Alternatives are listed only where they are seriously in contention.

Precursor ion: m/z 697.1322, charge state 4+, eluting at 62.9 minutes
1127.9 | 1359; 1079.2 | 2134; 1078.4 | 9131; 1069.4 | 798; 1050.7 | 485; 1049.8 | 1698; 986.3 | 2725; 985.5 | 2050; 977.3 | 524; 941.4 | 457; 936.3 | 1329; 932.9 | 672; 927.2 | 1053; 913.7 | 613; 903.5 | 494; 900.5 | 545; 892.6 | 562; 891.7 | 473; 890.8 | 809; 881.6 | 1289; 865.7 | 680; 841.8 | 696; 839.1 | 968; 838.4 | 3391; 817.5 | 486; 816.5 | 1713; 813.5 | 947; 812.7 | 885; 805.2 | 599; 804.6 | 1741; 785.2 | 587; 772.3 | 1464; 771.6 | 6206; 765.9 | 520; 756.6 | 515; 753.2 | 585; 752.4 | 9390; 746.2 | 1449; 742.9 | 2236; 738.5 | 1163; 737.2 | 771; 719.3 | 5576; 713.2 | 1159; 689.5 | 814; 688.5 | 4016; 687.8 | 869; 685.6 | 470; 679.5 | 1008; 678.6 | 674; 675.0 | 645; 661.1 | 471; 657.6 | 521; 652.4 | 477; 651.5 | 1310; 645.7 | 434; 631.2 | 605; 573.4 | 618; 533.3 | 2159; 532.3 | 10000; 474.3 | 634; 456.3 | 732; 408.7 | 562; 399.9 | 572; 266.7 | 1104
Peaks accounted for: 266.7 -> y4²⁺, 456.3 -> b5-H2O, 474.3 -> b5, 532.3 -> y4, 533.3 -> y4+i, 573.4 -> b6, 688.5 -> y6, 689.5 -> y6+i, 719.3 -> b21³⁺, 738.5 -> y20³⁺, 752.4 -> b22³⁺, 771.6 -> y21³⁺, 804.6 -> y22³⁺, 816.5 -> y7 or y14²⁺, 838.4 -> y23³⁺, 892.6 -> b17²⁺, 913.7 -> b10, 927.2 -> b18-H2O²⁺, 936.3 -> b18²⁺, 985.5 -> b19²⁺ or y9-NH3, 1049.8 -> b20²⁺, 1078.4 -> b21²⁺, 1127.9 -> b22²⁺
Peptide candidates:
  SGETVVIGGLIKDQKEESVQGVPFLR (99%)
Mods: none
Elemental formula: C123H205N33O40
Error: -0.9 ppm
Matched intensity: 66%
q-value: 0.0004
Measured neutral mass: 2784.500 Da
Residues the ladder does not order: S1-E3, I7-L10, I11-E17, V19-Q20, P23-R26

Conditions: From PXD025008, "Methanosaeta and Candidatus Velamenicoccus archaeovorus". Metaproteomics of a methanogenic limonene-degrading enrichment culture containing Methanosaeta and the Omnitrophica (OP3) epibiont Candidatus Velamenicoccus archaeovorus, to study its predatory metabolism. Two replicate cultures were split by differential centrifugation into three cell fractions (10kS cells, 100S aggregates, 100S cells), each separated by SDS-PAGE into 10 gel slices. Experimental condition: run type: fraction series; organism: Methanosaeta and Candidatus Velamenicoccus archaeovorus (enrichment culture); material: cells; medium: methanogenic medium with limonene as carbon source; extract: 10 000 S pellet (10kS cells); fraction: gel slice 01. Enzymatic digestion was performed using trypsin. MS/MS on LTQ Orbitrap Velos, fragmentation by CID. MS2 resolution: low (0.5 m/z tolerance).